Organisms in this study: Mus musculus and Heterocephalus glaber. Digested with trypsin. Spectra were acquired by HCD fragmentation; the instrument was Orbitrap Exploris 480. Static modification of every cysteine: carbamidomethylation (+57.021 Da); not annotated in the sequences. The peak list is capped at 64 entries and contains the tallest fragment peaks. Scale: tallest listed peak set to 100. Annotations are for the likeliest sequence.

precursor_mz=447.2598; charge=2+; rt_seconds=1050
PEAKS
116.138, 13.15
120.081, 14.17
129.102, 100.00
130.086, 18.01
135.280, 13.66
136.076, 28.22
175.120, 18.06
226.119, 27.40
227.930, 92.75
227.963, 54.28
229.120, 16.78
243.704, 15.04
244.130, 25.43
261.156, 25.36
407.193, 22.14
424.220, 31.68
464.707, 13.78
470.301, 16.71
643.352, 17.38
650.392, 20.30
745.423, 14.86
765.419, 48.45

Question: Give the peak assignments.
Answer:
- 261.156: y2
- 424.220: y3
- 650.392: y5
- 765.419: y6
- 244.130: b2
- 470.301: b4
- 129.102: y1-H2O
- 130.086: y1-NH3
- 407.193: y3-NH3
- 226.119: b2-H2O
- 229.120: internal-DL
- 136.076: imm(Y)

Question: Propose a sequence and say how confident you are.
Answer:
- KDLIYNK (confidence 0.98)

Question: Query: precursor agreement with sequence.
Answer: Against the calculated m/z of 447.2582, the error is +3.6 ppm.

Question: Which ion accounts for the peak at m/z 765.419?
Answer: The ion y6 accounts for m/z 765.419: the last 6 residues (DLIYNK), charge 1+.

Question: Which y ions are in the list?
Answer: y2, y3, y5 and y6.

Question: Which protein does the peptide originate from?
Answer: Sprouty-related, EVH1 domain-containing protein 1 (Spred1, Q924S8, Mus musculus), residues 78 to 84; it is shared, with other genes numbering 1.